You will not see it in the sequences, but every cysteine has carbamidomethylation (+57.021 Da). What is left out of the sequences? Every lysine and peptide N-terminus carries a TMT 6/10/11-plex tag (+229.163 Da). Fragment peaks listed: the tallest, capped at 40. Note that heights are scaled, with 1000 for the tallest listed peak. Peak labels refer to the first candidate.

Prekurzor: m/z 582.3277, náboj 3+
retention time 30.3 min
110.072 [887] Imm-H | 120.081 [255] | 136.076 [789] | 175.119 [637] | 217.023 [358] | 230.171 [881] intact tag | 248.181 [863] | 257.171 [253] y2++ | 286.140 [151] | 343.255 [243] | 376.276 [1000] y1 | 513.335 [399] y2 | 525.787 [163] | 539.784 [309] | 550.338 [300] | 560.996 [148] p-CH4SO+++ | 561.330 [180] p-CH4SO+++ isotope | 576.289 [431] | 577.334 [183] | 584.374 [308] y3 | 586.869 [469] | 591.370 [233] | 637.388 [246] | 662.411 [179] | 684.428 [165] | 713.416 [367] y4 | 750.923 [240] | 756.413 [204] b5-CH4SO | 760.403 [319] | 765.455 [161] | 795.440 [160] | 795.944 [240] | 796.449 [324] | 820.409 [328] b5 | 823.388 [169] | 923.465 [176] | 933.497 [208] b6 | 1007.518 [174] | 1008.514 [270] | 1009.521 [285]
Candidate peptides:
1. SM[Oxidation]QIDLVEAHK (prob. 99%)
Mods: oxidation on M2
Bonds covered: 6 of 10
Species: Rattus norvegicus
Specificity: one end was not made by the enzyme
Order not shown by the fragments: S1-D5

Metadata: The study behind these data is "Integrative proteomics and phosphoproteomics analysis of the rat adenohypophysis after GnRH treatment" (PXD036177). The sample was obtained from Rattus norvegicus. Recorded for this sample: material: adenohypophysis; multiplexed conditions: negative control and GnRH (gonadorelin) treated. The proteins had been digested by trypsin. MS instrument: Q Exactive HF | fragmentation: HCD.